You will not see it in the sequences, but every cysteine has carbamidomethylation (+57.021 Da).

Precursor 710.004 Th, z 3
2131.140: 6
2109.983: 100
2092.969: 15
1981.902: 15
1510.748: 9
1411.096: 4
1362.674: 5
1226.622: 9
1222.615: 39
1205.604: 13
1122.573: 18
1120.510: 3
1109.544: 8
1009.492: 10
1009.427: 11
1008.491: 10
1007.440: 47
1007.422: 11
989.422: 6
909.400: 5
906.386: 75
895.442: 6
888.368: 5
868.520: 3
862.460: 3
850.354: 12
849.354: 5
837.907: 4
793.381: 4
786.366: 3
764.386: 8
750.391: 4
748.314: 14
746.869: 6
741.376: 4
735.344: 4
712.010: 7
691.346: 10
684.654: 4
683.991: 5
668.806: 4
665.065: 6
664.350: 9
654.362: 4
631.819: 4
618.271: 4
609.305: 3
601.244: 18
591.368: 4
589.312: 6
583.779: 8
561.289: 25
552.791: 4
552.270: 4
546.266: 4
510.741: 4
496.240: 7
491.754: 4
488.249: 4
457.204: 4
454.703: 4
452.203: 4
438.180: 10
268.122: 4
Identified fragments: 438.180 [y3] | 452.203 [b4] | 496.240 [b9-NH3++] | 561.289 [b10++] | 601.244 [y4] | 631.819 [b12-NH3++] | 664.350 [b6] | 748.314 [y5] | 764.386 [b14++] | 849.354 [y6] | 888.368 [y7-H2O] | 906.386 [y7] | 989.422 [y8-H2O] | 1007.440 [y8] | 1008.491 [b9] | 1009.492 [b9 13C] | 1120.510 [y9] | 1205.604 [b11-NH3] | 1222.615 [b11] | 1362.674 [b13-H2O] | 1510.748 [b14-NH3] | 1981.902 [b17]
Proposed peptide: GWHAVIETNLTGTFYMCK (high, 99%)
Molecular formula: C96H142N24O27S2
Intensity explained: 50%
Bonds covered: 10 of 17
Protein match: Peroxisomal trans-2-enoyl-CoA reductase (Pecr, Q99MZ7)
Protein positions: 123-140
Measured neutral mass: 2126.990 Da
Order not fixed by the main ion series: G1-A4, V5-I6, E7-N9, M16-C17

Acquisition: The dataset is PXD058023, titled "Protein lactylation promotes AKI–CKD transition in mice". The sample under study is from Mus musculus. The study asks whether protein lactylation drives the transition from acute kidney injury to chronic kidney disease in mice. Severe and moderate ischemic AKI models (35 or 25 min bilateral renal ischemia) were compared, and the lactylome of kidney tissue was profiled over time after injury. Conditions of this sample: material: kidney. Proteins were digested with trypsin. Which instrument? timsTOF Pro. Charge deconvolution was applied to those fragments whose charge was readable.